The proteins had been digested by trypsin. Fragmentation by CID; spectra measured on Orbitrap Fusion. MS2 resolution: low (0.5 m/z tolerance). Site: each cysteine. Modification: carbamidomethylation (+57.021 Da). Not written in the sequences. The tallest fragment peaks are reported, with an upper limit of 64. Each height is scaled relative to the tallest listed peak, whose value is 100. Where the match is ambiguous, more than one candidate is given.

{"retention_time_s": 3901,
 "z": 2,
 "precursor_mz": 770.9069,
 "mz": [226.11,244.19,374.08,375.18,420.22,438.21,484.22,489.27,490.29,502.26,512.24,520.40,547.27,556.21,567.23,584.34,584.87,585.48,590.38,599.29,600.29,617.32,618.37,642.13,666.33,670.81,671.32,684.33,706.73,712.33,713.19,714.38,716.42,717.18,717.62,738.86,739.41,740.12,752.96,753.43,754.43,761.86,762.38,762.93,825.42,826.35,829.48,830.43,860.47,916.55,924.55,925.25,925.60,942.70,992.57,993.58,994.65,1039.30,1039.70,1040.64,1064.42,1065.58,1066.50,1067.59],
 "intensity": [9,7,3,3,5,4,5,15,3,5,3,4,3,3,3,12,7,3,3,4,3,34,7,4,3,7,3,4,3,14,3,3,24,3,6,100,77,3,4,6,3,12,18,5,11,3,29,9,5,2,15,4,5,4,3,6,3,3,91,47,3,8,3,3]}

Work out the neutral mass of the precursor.
1539.799 Da, calculated as (m/z − 1.00728) × 2.

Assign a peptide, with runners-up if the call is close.
[Gln->pyro-Glu]-QM[Oxidation]DKPILVQGGSLR
Confidence in the match: 99%

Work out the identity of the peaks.
y10 1039.70 | y10 13C 1040.64 | y6 617.32 | y8 829.48 | y7 716.42 | y5 489.27 | b8 or y9-H2O 924.55 | b6 712.33 | p-H2O^2+ 761.86 | b7 825.42 | y8 13C 830.43 | y6 13C 618.37 | b4 502.26 | b4-H2O 484.22 | a6 684.33 | y9 942.70 | b3 374.08 | b7 13C 826.35 | y5 13C 490.29 | b6 13C 713.19

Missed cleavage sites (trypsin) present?
No missed sites.

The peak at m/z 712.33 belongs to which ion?
m/z 712.33 is b6: the first 6 residues (QMDKPI), charge 1+.